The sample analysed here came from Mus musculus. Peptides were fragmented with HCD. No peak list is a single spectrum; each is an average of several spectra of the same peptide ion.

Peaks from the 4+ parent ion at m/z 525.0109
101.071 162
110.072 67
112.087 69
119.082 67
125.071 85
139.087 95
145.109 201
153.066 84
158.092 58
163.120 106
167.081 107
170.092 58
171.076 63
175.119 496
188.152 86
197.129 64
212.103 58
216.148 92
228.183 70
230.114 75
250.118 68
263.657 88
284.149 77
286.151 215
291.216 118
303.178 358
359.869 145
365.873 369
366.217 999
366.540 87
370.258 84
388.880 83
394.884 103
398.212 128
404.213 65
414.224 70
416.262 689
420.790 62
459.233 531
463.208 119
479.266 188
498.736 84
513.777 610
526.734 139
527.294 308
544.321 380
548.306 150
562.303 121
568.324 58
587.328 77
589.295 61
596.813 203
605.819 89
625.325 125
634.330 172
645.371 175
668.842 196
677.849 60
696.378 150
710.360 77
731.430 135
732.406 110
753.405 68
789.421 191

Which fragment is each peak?
| m/z | ion |
|---|---|
| 101.071 | imm. Q |
| 112.087 | imm. R-NH3 |
| 145.109 | cleaved tag |
| 158.092 | y1-NH3 |
| 175.119 | y1 |
| 188.152 | a1 |
| 212.103 | int TQ-H2O |
| 216.148 | b1 |
| 230.114 | int TQ |
| 286.151 | y2-NH3 |
| 303.178 | y2 |
| 366.217 | b4^2 |
| 370.258 | int K(+144.10)P |
| 416.262 | y3 |
| 459.233 | b3 |
| 479.266 | b6^2 |
| 513.777 | b7-H3PO4^2 |
| 527.294 | y4-NH3 |
| 544.321 | y4 |
| 562.303 | b8-H3PO4^2 |
| 605.819 | b9-H3PO4^2 |
| 634.330 | b10-H3PO4^2 |
| 645.371 | y5 |
| 677.849 | b11-H3PO4^2 |
| 731.430 | b4 |
| 732.406 | y6 |
| 789.421 | y7 |

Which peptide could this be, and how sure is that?
1. (+144.10)-AQDK(+144.10)PES(+79.97)PSGSTQIQR 95%